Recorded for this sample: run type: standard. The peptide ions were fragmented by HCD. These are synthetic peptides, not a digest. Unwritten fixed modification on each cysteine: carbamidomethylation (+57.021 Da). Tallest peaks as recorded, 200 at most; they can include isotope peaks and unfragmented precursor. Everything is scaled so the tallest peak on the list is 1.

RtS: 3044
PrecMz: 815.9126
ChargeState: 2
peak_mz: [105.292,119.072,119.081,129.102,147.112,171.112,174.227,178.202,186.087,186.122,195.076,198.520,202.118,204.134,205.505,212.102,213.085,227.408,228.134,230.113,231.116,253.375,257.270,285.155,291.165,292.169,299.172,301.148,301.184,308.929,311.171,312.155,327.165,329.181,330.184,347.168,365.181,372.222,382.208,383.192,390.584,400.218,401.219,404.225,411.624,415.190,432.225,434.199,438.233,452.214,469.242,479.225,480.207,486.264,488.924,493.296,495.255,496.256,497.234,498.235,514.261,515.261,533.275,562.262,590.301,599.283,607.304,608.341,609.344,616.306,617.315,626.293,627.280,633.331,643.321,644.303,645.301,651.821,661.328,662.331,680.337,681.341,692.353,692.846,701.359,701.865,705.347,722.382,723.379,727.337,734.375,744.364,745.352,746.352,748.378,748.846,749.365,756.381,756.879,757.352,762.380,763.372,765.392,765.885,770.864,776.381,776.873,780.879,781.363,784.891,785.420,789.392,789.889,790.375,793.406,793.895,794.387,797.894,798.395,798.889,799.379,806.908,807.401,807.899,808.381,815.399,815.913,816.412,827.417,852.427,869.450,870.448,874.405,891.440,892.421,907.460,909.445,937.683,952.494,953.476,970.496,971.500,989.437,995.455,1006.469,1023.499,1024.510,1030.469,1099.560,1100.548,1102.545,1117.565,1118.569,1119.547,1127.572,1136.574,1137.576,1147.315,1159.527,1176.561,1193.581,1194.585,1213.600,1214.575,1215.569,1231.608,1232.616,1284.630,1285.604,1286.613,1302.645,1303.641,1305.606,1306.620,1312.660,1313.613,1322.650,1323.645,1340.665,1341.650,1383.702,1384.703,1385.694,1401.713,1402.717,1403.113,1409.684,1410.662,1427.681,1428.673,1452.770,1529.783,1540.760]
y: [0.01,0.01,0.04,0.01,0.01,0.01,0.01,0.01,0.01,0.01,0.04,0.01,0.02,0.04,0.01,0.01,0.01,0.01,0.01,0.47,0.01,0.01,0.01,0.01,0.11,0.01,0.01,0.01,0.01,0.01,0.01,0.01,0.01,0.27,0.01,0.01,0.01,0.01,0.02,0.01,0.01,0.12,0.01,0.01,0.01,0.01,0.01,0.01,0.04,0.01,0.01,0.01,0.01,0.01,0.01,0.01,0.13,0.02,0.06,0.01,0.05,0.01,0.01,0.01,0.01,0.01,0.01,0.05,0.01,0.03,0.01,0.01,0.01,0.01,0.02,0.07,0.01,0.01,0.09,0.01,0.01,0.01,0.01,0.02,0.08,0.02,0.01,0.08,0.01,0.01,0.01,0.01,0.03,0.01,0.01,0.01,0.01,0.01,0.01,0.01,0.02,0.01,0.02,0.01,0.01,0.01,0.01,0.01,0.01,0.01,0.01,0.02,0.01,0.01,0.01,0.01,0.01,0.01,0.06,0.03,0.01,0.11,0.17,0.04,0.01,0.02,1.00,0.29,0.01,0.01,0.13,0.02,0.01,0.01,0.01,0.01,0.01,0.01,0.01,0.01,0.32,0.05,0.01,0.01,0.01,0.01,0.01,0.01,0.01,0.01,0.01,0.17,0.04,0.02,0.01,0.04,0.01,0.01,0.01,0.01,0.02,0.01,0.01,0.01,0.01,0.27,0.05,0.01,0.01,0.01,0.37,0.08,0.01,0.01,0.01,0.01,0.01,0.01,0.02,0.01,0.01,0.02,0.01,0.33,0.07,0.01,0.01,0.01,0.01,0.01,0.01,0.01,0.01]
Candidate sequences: {"TQVANFTFNLGFSGK": "confident"}
Formula: C75H111N19O22 | Monoisotopic mass: 1629.8151 Da | Matched intensity: 91% | Bonds covered: 14 of 14
Ion assignments: y_1 (147.11) | y_2 (204.13) | y_3 (291.17) | y_4 (438.23) | y_5 (495.26) | y_6 (608.34) | y_7 (722.38) | y_8 (869.45) | y_9 (970.50) | y_10 (1117.57) | y_11 (1231.61) | y_11²⁺ (616.31) | y_12 (1302.65) | y_12²⁺ (651.82) | y_13 (1401.71) | y_13²⁺ (701.36) | y_14 (1529.78) | y_14²⁺ (765.39) | b_2 (230.11) | b_3 (329.18) | b_4 (400.22) | b_5 (514.26) | b_6 (661.33) | b_7 (762.38) | b_8 (909.45) | b_10 (1136.57) | b_11 (1193.58) | b_12 (1340.67) | b_13 (1427.68) | y_1-H2O (129.10) | y_2-H2O (186.12) | y_8-NH3 (852.43) | y_9-H2O (952.49) | y_9-NH3 (953.48) | y_10-H2O (1099.56) | y_10-NH3 (1100.55) | y_11-H2O (1213.60) | y_11-NH3 (1214.58) | y_11-H2O²⁺ (607.30) | y_12-H2O (1284.63) | y_13-H2O (1383.70) | y_13-H2O²⁺ (692.35) | y_13-NH3²⁺ (692.85) | y_14-H2O²⁺ (756.38) | b_2-H2O (212.10) | b_2-NH3 (213.09) | b_3-H2O (311.17) | b_3-NH3 (312.16) | b_4-H2O (382.21) | b_4-NH3 (383.19) | b_5-NH3 (497.23) | b_6-H2O (643.32) | b_6-NH3 (644.30) | b_7-H2O (744.36) | b_7-NH3 (745.35) | b_8-H2O (891.44) | b_8-NH3 (892.42) | b_9-NH3 (1006.47) | b_10-NH3 (1119.55) | b_11-NH3 (1176.56) | b_12-H2O (1322.65) | b_12-NH3 (1323.65) | b_13-H2O (1409.68) | b_13-NH3 (1410.66) | a_2 (202.12) | a_3 (301.18) | a_4 (372.22) | a_5 (486.26) | a_6 (633.33) | a_12 (1312.66) | parent-H2O²⁺ (806.91) | parent-NH3²⁺ (807.40) | parent²⁺ (815.91) | int. VA (171.11) | int. AN (186.09) | int. QV (228.13) | int. VAN (285.16) | int. QVA (299.17) | int. VANF (432.23) | b_2 M+1 (231.12) | y_3 M+1 (292.17) | b_3 M+1 (330.18) | b_4 M+1 (401.22) | y_5 M+1 (496.26) | b_5-NH3 M+1 (498.24) | b_5 M+1 (515.26) | y_6 M+1 (609.34) | b_6-NH3 M+1 (645.30) | b_6 M+1 (662.33) | y_13²⁺ M+1 (701.87) | y_7 M+1 (723.38) | b_7-NH3 M+1 (746.35) | y_14-H2O²⁺ M+1 (756.88) | parent-NH3²⁺ M+1 (807.90) | parent²⁺ M+1 (816.41) | y_8 M+1 (870.45) | y_9 M+1 (971.50) | y_10 M+1 (1118.57) | b_10 M+1 (1137.58) | b_11 M+1 (1194.59) | y_11-NH3 M+1 (1215.57) | y_11 M+1 (1232.62) | y_12 M+1 (1303.64) | y_13 M+1 (1402.72) | b_13 M+1 (1428.67)